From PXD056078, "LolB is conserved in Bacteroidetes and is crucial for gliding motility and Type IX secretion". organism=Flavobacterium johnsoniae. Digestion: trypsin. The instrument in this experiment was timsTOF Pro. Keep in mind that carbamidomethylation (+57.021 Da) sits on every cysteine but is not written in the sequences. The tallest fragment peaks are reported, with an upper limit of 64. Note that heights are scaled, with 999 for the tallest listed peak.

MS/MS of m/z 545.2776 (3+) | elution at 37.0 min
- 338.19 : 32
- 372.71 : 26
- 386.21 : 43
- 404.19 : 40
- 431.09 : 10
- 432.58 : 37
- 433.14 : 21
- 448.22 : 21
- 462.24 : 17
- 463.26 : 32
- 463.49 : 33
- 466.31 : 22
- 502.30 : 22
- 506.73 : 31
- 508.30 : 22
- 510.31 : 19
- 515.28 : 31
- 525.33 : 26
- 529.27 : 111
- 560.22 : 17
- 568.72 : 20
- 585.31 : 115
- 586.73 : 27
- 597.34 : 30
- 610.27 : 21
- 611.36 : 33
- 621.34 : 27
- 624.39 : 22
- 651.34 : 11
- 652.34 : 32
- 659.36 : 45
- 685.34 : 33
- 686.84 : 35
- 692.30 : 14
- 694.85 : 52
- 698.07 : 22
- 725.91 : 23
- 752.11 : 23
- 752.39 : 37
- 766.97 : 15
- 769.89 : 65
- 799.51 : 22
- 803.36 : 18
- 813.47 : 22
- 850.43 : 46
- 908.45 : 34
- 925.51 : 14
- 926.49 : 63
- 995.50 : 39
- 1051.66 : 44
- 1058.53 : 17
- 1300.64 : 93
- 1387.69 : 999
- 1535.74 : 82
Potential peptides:
* VFSMLMGDEVPPRR - high
Mass error: -0.4 ppm
Explained intensity: 49%
Measured neutral mass: 1632.811 Da
Order taken from the database: V1-F2, L5-E9, P11-R14
Marked peaks:
- 338.19 : 32 <?>
- 372.71 : 26 <?>
- 386.21 : 43 <?>
- 404.19 : 40 <?>
- 431.09 : 10 <?>
- 432.58 : 37 <?>
- 433.14 : 21 <internal MGDE>
- 448.22 : 21 <?>
- 462.24 : 17 <?>
- 463.26 : 32 <?>
- 463.49 : 33 <?>
- 466.31 : 22 <?>
- 502.30 : 22 <?>
- 506.73 : 31 <?>
- 508.30 : 22 <y(4)-NH3>
- 510.31 : 19 <?>
- 515.28 : 31 <?>
- 525.33 : 26 <y(4)>
- 529.27 : 111 <?>
- 560.22 : 17 <?>
- 568.72 : 20 <?>
- 585.31 : 115 <y(10)++>
- 586.73 : 27 <?>
- 597.34 : 30 <?>
- 610.27 : 21 <?>
- 611.36 : 33 <?>
- 621.34 : 27 <?>
- 624.39 : 22 <y(5)>
- 651.34 : 11 <?>
- 652.34 : 32 <?>
- 659.36 : 45 <?>
- 685.34 : 33 <y(12)-H2O++>
- 686.84 : 35 <?>
- 692.30 : 14 <?>
- 694.85 : 52 <?>
- 698.07 : 22 <?>
- 725.91 : 23 <?>
- 752.11 : 23 <?>
- 752.39 : 37 <?>
- 766.97 : 15 <?>
- 769.89 : 65 <?>
- 799.51 : 22 <?>
- 803.36 : 18 <?>
- 813.47 : 22 <?>
- 850.43 : 46 <?>
- 908.45 : 34 <y(8)-NH3>
- 925.51 : 14 <?>
- 926.49 : 63 <?>
- 995.50 : 39 <?>
- 1051.66 : 44 <?>
- 1058.53 : 17 <?>
- 1300.64 : 93 <y(11)>
- 1387.69 : 999 <y(12)>
- 1535.74 : 82 <?>